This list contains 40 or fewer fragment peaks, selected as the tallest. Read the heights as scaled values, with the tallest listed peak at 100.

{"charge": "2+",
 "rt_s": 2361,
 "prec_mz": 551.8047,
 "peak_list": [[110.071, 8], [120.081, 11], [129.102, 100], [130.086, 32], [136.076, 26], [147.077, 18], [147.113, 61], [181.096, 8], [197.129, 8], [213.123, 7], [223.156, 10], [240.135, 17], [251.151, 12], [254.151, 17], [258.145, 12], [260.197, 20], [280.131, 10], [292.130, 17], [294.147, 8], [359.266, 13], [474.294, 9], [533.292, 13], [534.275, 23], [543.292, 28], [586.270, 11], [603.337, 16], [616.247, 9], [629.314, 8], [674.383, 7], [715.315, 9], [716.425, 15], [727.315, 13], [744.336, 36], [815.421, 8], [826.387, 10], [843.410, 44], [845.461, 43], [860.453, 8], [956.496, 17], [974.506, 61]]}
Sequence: KEELEDVIK (99%)
Modifications: none
Elemental formula: C48H83N11O18
Theoretical neutral mass: 1101.5918 Da
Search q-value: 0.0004
Protein match: Proteasome subunit alpha type (psma5, Q6TGV6)
Position in protein: 231-239
Precursor neutral mass: 1101.595 Da
Peak labels:
147.11  y1
260.20  y2
359.27  y3
474.29  y4
603.34  y5
716.43  y6
845.46  y7
974.51  y8
258.15  b2
629.31  b5
744.34  b6
843.41  b7
956.50  b8
129.10  y1-H2O
130.09  y1-NH3
240.14  b2-H2O
727.32  b6-NH3
826.39  b7-NH3
815.42  a7
543.29  precursor-NH3 2+

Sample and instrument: The origin of the sample is Danio rerio. Sample conditions: material: gut; genotype: wild type. Digestion enzyme: trypsin. MS instrument: Orbitrap Exploris 480 | fragmentation: HCD.